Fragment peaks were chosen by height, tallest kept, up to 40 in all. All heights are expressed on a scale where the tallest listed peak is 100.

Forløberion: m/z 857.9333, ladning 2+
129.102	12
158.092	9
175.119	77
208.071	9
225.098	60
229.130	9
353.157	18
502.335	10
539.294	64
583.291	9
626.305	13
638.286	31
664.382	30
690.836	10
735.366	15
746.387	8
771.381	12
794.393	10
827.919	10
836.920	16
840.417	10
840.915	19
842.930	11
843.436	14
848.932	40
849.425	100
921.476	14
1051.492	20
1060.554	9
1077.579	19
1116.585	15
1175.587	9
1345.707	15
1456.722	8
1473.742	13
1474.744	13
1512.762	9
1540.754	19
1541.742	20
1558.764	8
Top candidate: SHQGLDRQELSFAAR
Confidence in the match: confident
Other contenders: none in contention
Modified residues: none | Molecular formula: C72H115N25O24 | Error: -1.5 ppm | Intensity explained: 75% | Cleavages seen: 8 of 14 | From protein: Fatty acid synthase (FASN, P49327) | Observed mass: 1713.852 Da
Identified fragments: p-NH3++ 849.425, y(1) 175.119, y(9)++ 539.294, b(2) 225.098, p-H2O++ 848.932, b(6) 638.286, y(6) 664.382, b(9) 1051.492, y(9) 1077.579, b(14) 1540.754, b(3) 353.157, b(13)++ 735.366, y(8) 921.476, b(11)++ 626.305, y(13)-NH3 iso1 1474.744, y(13)-NH3 1473.742, b(7) 794.393, b(12)-H2O++ 690.836, a(14) 1512.762, y(10)-NH3 1175.587, y(9)-NH3 1060.554, y(2)-NH3 229.130, y(1)-NH3 158.092

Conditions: Species listed for the study: Homo sapiens and Mus musculus. Proteolysis was carried out with trypsin. MS used: Q Exactive.